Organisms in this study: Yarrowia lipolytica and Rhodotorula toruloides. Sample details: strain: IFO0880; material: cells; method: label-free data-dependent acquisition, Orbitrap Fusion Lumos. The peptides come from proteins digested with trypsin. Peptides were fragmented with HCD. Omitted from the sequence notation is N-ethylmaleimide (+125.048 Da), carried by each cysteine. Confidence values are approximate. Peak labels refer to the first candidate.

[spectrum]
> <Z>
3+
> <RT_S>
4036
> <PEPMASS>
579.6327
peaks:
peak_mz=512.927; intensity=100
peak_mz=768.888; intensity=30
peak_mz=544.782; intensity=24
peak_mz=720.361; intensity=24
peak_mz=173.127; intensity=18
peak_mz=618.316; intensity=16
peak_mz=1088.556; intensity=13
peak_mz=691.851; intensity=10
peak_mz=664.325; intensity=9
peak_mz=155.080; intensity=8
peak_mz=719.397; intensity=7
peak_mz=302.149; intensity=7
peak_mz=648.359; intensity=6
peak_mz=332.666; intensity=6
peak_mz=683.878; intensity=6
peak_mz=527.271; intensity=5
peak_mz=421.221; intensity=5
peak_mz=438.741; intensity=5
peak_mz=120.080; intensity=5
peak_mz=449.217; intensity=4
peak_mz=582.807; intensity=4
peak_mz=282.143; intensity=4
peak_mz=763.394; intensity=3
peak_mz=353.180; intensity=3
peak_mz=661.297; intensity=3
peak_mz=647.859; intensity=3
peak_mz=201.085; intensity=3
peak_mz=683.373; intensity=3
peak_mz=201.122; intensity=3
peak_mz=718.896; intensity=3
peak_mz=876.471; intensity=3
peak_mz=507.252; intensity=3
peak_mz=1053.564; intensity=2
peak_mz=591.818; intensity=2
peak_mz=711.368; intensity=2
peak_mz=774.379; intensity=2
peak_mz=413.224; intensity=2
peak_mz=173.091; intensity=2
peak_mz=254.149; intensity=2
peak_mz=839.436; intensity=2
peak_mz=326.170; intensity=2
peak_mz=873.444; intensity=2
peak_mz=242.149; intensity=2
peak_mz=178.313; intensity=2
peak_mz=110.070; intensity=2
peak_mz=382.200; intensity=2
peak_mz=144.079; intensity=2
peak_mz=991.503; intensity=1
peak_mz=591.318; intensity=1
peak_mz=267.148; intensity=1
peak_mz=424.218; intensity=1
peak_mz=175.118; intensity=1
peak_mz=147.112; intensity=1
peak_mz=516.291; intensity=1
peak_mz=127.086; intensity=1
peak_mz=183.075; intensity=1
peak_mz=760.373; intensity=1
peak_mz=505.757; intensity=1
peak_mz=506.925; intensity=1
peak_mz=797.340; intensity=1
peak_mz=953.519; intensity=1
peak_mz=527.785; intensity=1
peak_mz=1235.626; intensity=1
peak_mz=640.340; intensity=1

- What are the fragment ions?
  immonium H at 110.070, immonium F at 120.080, PG-CO internal at 127.086, PG internal at 155.080, a2+ at 173.127, y1+ at 175.118, b2+ at 201.122, PGF internal at 302.149, PDL internal at 326.170, y5++ at 332.666, y6++ at 382.200, y3+ at 413.224, y7++ at 438.741, PGFF internal at 449.217, y13+++ at 512.927, y4+ at 527.271, y9++ at 544.782, y10++ at 618.316, PGFFPD internal at 661.297, y5+ at 664.325, y11++ at 691.851, y12++ at 720.361, y13-NH3++ at 760.373, y6+ at 763.394, y13++ at 768.888, y7+ at 876.471, y8+ at 991.503, y9+ at 1088.556, y10+ at 1235.626

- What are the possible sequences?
  - SLPGFFPDLVHNHTR [99%]